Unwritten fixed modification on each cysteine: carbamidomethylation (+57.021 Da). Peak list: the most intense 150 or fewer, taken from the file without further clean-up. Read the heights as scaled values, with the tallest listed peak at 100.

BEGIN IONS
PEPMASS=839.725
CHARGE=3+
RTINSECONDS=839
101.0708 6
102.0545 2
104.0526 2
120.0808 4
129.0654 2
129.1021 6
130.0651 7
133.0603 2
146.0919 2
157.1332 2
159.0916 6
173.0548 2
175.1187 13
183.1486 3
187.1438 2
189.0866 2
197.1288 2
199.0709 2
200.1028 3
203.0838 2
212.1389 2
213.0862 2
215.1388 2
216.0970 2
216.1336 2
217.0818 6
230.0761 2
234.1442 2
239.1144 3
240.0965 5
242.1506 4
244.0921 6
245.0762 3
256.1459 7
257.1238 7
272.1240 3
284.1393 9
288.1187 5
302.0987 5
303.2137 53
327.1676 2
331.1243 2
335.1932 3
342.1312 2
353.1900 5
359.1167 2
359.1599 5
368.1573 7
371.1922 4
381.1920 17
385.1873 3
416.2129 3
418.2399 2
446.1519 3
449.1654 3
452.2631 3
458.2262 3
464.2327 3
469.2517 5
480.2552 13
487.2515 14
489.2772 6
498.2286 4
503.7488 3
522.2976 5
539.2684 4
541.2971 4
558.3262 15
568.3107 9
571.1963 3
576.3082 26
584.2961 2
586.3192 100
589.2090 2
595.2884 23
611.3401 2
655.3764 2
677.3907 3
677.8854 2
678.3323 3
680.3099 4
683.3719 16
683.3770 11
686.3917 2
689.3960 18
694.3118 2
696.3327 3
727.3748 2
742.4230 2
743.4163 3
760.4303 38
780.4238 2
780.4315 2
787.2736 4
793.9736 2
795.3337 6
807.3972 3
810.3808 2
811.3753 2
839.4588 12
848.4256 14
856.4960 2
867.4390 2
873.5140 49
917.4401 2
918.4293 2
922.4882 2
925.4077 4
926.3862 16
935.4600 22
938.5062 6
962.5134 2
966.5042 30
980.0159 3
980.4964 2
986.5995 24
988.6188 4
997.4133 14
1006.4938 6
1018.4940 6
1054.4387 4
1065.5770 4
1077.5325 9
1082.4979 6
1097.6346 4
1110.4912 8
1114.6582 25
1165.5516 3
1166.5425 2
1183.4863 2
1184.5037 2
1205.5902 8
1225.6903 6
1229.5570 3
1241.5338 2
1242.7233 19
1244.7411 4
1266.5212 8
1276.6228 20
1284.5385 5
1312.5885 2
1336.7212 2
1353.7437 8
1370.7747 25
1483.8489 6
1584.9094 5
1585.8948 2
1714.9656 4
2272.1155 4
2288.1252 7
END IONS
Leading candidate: DQLEAHIQAAQAMLAMDTDETSK 90%
Modifications: none; Formula: C103H169N29O40S2; Matched intensity: 16%; Backbone bonds with an ion: 16 of 22; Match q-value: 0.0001; Order taken from the database: D1-Q2, L3-H6, T18-D19, S22-K23
Peak labels: 234.1442: y2; 335.1932: y3; 464.2327: y4; 680.3099: y6; 795.3337: y7; 926.3862: y8; 997.4133: y9; 1110.4912: y10; 1241.5338: y11; 1312.5885: y12; 244.0921: b2; 694.3118: b6; 807.3972: b7; 935.4600: b8; 1006.4938: b9; 503.7488: b9++; 1077.5325: b10; 539.2684: b10++; 1205.5902: b11; 1276.6228: b12; 129.1021: y1-H2O; 216.1336: y2-H2O; 159.0916: y3-H2O++; 917.4401: b8-H2O; 918.4293: b8-NH3; 216.0970: a2; 101.0708: immonium Q; 102.0545: immonium E; 104.0526: immonium M

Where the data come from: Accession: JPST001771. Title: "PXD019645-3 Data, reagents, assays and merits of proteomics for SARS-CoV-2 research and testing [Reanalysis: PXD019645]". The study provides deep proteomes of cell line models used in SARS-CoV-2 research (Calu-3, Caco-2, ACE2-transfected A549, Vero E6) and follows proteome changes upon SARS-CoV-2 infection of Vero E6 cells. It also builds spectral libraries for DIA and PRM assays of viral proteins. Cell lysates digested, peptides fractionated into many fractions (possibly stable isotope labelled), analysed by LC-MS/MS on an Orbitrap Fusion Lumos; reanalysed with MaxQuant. Sample details: material: cells. Proteins were proteolysed with trypsin. MS used: Orbitrap Fusion Lumos.